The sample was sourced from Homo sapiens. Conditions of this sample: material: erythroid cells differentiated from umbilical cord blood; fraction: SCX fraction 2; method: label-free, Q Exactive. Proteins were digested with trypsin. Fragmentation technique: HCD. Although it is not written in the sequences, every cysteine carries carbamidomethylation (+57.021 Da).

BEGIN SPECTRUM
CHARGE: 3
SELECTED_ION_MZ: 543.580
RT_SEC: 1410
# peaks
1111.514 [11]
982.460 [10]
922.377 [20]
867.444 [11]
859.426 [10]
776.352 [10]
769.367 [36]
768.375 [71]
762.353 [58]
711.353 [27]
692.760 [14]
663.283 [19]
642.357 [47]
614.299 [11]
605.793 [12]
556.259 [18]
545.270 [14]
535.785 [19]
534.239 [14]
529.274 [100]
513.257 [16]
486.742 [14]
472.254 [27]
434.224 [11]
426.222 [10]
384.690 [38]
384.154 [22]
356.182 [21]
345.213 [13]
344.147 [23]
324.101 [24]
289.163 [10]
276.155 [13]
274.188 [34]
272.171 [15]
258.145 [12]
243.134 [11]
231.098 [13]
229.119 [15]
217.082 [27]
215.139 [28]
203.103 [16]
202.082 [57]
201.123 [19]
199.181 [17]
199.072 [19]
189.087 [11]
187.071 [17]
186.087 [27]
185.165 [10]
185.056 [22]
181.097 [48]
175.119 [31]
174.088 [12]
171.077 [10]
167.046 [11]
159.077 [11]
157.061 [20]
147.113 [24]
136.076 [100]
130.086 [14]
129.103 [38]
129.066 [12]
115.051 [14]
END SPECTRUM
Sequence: SNSEVEDVGPTSHNR at M+1, 90%
Modified residues: none
Formula: C64H102N22O28
Share of listed intensity explained: 28%
Bond coverage: 12 of 14
Source protein: Probable ATP-dependent RNA helicase DDX10 (DDX10, Q13206)
Observed mass: 1627.718 Da (M+1 peak)
Fragment assignments: 768.38 (y7), 202.08 (b2), 384.69 (y7++), 175.12 (y1), 711.35 (y6), 344.15 (VED internal), 185.06 (b2-NH3), 356.18 (y6++), 556.26 (y10++), 513.26 (y4), 605.79 (y11++), 174.09 (a2), 867.44 (y8), 614.30 (y5), 434.22 (y8++), 1111.51 (y10), 982.46 (y9), 289.16 (y2), 426.22 (y3)